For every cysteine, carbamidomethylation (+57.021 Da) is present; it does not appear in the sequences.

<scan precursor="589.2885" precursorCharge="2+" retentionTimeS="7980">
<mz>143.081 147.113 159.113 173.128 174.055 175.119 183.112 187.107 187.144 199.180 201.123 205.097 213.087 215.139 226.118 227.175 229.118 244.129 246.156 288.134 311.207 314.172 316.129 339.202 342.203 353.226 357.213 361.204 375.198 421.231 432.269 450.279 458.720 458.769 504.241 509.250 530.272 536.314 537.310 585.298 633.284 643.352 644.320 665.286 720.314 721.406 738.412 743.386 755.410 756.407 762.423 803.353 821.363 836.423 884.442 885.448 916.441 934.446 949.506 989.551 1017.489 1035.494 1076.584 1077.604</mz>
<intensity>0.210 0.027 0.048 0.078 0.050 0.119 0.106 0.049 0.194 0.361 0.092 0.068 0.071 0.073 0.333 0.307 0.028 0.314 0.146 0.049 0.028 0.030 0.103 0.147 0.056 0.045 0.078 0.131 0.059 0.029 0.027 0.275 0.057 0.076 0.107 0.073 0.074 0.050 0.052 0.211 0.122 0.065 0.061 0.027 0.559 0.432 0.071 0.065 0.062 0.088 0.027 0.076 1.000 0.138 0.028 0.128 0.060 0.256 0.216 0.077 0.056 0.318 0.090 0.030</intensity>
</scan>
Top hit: (+43.01)-VTLTSEEEAR [very strong]
Elemental formula: C47H80N14O21
Share of listed intensity explained: 51%
Bonds covered: 9 of 9
Protein's organism: Homo sapiens
Precursor neutral mass: 1176.562 Da
Residues the ladder does not order: none
Annotated peaks:
821.363: y7
720.314: y6
226.118: b2-H2O
1035.494: y9
244.129: b2
934.446: y8
143.081: b1
187.144: internal TL-CO
339.202: b3-H2O
246.156: y2
633.284: y5
175.119: y1
504.241: y4
357.213: b3
803.353: y7-H2O
509.250: y9-H2O++
215.139: internal TL
916.441: y8-H2O
375.198: y3
458.720: y8-H2O++
1017.489: y9-H2O

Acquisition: Material from Homo sapiens was analysed. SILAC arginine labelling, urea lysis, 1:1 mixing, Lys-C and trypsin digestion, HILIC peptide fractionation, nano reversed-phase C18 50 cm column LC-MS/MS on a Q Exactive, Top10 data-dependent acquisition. Digestion of the proteins employed trypsin. Spectra were acquired by HCD fragmentation.